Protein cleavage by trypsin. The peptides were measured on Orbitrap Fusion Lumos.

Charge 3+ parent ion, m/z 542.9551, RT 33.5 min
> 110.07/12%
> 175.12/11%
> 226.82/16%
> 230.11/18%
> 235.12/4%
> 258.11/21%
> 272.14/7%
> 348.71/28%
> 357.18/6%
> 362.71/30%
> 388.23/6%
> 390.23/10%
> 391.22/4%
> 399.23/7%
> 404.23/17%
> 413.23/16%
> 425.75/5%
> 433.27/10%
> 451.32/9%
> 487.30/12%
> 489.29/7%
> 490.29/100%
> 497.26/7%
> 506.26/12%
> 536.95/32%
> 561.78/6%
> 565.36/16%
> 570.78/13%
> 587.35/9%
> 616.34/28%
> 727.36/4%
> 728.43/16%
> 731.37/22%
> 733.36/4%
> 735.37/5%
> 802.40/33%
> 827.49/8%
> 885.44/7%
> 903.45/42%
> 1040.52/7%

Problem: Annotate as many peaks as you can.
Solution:
m/z 110.07: immonium H
m/z 175.12: y1
m/z 235.12: internal-PH
m/z 272.14: y2-17
m/z 362.71: b5^2+
m/z 388.23: y3
m/z 404.23: b6-18^2+
m/z 413.23: b6^2+
m/z 433.27: b2
m/z 487.30: y4
m/z 490.29: b3
m/z 497.26: b8-18^2+
m/z 506.26: b8^2+
m/z 536.95: precursor-18^3+
m/z 561.78: b9-18^2+
m/z 570.78: b9^2+
m/z 587.35: b4
m/z 616.34: y5
m/z 731.37: y6
m/z 802.40: y7
m/z 885.44: y8-18
m/z 903.45: y8
m/z 1040.52: y9

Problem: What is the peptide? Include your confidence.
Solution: (+304.21)-AGGPHTADEVVNR (confident)